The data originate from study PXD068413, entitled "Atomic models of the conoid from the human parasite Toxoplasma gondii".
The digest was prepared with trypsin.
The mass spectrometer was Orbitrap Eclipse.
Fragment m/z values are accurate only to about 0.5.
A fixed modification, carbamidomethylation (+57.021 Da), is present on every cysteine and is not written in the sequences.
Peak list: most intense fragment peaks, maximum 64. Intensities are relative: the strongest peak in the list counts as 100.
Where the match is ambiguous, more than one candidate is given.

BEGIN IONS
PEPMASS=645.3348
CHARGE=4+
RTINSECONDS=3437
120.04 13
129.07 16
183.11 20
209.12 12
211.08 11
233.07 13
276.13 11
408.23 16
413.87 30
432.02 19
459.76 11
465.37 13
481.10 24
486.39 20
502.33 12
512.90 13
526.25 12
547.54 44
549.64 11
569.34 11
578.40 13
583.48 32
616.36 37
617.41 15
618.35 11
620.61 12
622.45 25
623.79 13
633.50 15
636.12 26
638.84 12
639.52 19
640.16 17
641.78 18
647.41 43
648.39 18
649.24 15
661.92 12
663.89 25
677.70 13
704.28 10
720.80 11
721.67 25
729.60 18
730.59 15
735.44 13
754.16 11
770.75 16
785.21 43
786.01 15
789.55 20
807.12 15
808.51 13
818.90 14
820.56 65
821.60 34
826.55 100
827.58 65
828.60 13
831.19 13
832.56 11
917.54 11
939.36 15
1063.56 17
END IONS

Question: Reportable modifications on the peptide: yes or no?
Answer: Yes, it is modified: oxidation on M12.

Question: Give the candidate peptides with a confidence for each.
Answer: HANYDRPTPIQM[+15.9949]QAIPIALEQR 0.99

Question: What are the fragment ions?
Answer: 616.36: y5; 729.60: y6; 826.55: y7; 413.87: y7^2; 209.12: b2; 486.39: b4; 583.48: b10^2; 647.41: b11^2; 720.80: b12^2; 785.21: b13^2; 820.56: b14^2; 547.54: b14^3; 617.41: y5 M+1; 827.58: y7 M+1

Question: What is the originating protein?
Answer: RNA helicase (TGME49_298020, S8GUE5), residues 754 to 775.

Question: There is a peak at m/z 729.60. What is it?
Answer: The peak at m/z 729.60 belongs to y6, i.e. the last 6 residues (IALEQR), charge 1+.